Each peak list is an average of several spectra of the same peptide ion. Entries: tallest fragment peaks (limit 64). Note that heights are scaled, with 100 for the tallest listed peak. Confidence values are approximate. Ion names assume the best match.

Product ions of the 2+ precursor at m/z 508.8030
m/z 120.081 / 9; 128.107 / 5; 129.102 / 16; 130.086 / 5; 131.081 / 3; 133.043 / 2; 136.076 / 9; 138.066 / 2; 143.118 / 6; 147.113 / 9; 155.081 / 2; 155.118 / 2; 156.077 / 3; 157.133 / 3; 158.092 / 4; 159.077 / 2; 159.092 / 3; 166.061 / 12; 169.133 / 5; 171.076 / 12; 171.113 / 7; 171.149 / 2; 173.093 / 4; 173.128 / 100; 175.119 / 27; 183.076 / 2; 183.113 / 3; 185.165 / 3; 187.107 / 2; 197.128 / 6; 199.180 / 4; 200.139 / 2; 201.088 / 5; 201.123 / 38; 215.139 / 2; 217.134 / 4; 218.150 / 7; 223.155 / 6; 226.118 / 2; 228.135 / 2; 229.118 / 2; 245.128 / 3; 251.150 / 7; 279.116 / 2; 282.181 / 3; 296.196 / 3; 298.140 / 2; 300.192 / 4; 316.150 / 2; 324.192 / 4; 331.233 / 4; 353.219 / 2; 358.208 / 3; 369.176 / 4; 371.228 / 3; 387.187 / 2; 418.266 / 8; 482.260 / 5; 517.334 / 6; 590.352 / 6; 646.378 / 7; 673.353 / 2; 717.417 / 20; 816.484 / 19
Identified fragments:
y1 +K	147.113
y2 +A	218.150
y3 +L	331.233
y4 +S	418.266
y5 +V	517.334
y6 +E	646.378
y7 +A	717.417
y8 +V	816.484
b2 +TV	201.123
b3 +V	300.192
b4 +A	371.228
y1-18	129.102
y1-17	130.086
y2-18	200.139
b2-18	183.113
b3-18	282.181
b4-18	353.219
b5-18	482.260
a2	173.128
internal-VA-28	143.118
internal-VA	171.113
internal-AE-28	173.093
internal-AE-18	183.076
internal-VS	187.107
internal-AE	201.088
internal-EV	229.118
internal-EVS-18	298.140
internal-EVS	316.150
internal-AEVS	387.187
Proposed peptide: TVVAEVSLAK
Confidence: secure, 99%
Lower-ranked matches: nothing close
Molecular formula: C45H81N11O15
Monoisotopic mass: 1015.5914 Da
Bonds covered: 8 of 9
Species: Escherichia coli

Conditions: This one is from Escherichia coli. Ions fragmented via HCD.